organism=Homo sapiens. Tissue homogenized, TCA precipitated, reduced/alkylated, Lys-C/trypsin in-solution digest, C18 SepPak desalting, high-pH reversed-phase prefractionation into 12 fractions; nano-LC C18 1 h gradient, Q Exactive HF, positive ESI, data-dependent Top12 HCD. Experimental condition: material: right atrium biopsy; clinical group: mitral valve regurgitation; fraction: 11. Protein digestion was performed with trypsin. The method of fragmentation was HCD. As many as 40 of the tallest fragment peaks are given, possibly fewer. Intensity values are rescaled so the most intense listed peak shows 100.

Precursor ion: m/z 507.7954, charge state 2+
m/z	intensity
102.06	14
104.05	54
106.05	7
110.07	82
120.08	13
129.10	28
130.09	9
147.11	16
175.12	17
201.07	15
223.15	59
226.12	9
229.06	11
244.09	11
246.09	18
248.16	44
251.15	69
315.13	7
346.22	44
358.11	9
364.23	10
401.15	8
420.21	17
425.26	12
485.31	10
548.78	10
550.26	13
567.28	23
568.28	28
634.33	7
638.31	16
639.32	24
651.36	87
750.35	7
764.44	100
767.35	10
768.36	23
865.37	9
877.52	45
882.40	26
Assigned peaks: {"y1": 175.12, "y3": 425.26, "y5": 651.36, "y6": 764.44, "y7": 877.52, "b2": 251.15, "b3": 364.23, "y5-NH3": 634.33, "b3-H2O": 346.22, "a2": 223.15, "immonium E": 102.06, "immonium H": 110.07}
Call: HLLPEHIR
Estimated probability: 99%
Intensity explained: 54% | Bonds covered: 5 of 7 | From protein: Mitochondrial intermediate peptidase (MIPEP, Q99797) | Position in protein: 232-239 | Species: Homo sapiens